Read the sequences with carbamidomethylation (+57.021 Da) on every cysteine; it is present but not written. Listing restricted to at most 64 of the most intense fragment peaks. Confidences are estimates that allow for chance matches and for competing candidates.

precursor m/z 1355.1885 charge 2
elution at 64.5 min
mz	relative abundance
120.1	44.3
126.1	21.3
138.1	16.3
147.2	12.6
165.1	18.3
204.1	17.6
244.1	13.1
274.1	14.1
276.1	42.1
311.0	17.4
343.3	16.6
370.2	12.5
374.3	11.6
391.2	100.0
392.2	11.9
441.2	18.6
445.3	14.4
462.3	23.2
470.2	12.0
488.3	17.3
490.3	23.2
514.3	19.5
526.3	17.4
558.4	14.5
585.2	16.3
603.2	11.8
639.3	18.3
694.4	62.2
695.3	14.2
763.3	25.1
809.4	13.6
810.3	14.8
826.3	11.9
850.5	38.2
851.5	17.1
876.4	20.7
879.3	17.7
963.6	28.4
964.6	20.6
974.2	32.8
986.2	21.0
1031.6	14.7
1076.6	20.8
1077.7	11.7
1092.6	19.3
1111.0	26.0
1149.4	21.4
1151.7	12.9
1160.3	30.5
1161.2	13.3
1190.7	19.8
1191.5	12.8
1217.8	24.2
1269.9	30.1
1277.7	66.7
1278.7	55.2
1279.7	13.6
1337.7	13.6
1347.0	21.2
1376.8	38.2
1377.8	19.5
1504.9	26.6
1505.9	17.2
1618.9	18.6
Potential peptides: {"FQDVSADLTDLQVSNIIRPASYEK": "99%"}
Theoretical neutral mass: 2708.3657 Da | Intensity explained: 61% | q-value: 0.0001 | Protein match: Band 7 domain-containing protein (A0A913Y6L4) | Protein positions: 163-186 | Protein's organism: Exaiptasia diaphana | Precursor neutral mass: 2708.362 Da | Residues the ladder does not order: F1-D3, S5-A6, T9-D10, P19-A20, S21-E23
Matched peaks:
147.2 → y1
276.1 → y2 or b2
374.3 → b3-NH3
391.2 → b3
392.2 → b3 iso1
462.3 → a4
490.3 → b4
526.3 → y4
694.4 → y6
695.3 → y6 iso1
763.3 → b7
809.4 → y14++
850.5 → y7
851.5 → y7 iso1
876.4 → b8
963.6 → y8
964.6 → y8 iso1
974.2 → y17++
1031.6 → y18++
1076.6 → y9
1077.7 → y9 iso1
1092.6 → b10 or b20++
1160.3 → y21++
1190.7 → y10
1191.5 → y10 iso1
1217.8 → y22++ or b22++
1277.7 → y11
1278.7 → y11 iso1
1376.8 → y12
1377.8 → y12 iso1
1504.9 → y13
1505.9 → y13 iso1

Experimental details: The analysed material came from Exaiptasia diaphana. Digestion of the proteins employed trypsin. Precursors were fragmented using HCD; instrument: Orbitrap Fusion Lumos. The fragment scans are low resolution (about ±0.5 m/z).